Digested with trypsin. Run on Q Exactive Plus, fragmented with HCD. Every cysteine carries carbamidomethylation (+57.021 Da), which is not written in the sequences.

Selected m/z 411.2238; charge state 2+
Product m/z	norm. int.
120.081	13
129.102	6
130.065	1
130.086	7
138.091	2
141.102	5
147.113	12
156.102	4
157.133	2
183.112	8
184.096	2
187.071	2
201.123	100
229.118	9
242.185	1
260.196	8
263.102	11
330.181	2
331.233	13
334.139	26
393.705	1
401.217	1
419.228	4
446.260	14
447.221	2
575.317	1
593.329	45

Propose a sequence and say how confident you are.
DLFDALK (99%)

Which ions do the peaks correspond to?
120.08 -> immonium F, 129.10 -> y1-H2O, 130.09 -> y1-NH3, 147.11 -> y1, 187.07 -> int DA, 201.12 -> a2, 229.12 -> b2, 242.19 -> y2-H2O, 260.20 -> y2, 263.10 -> int FD, 331.23 -> y3, 334.14 -> int FDA, 446.26 -> y4, 447.22 -> int LFDA, 575.32 -> y5-H2O, 593.33 -> y5

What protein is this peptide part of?
Signal recognition particle subunit SRP72 (Mp_3g01460, A0AAF6AWB6), residues 317 to 323; number of other genes with the same peptide: 1.

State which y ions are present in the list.
y1, y2, y3, y4 and y5.

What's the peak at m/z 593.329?
Ion y5 is the peak at m/z 593.329: the last 5 residues (FDALK), charge 1+.

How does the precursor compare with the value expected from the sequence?
Calc. m/z 411.2238, error 0.0 ppm.